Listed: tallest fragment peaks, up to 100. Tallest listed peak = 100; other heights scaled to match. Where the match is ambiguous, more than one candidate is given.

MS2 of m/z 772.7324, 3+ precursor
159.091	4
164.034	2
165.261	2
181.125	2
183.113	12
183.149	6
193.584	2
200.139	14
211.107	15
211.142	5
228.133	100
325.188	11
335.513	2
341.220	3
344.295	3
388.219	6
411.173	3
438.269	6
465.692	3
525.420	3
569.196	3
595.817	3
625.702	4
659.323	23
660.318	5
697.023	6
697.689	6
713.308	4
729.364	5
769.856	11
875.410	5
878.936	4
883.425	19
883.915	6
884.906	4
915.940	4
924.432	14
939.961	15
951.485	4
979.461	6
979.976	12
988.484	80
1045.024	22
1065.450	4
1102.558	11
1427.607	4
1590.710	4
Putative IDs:
- LNLPINIIGLAPLC(+71.04)ENMPSGK, carrying a potassium ion in place of a proton (+37.956 Da) at an undetermined site [possible]
Neutral mass: 2315.175 Da
Matched peaks: 183.15 int. LP-CO, 200.14 a2, 211.11 b2-NH3, 211.14 int. LP, 228.13 b2, 325.19 int. NLP, 341.22 b3, 388.22 y4, 438.27 b4, 659.32 y18^3+, 697.02 y19^3+, 713.31 y13^2+, 769.86 y14^2+, 883.43 y16^2+, 939.96 y17^2+, 979.98 y18-NH3^2+, 988.48 y18^2+, 1045.02 y19^2+

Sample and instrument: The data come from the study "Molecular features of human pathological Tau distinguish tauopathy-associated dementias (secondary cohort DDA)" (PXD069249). Biological source: Homo sapiens. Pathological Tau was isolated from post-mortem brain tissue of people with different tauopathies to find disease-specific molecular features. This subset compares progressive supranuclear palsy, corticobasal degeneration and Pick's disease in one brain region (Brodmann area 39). Brain homogenised, sarkosyl-insoluble fraction isolated, FASP digestion with trypsin, C18 desalting; nanoLC (120 min gradient, C18) on Q Exactive, label-free DDA with HCD. Proteolysis was carried out with trypsin. Which instrument and fragmentation? Q Exactive HF and HCD.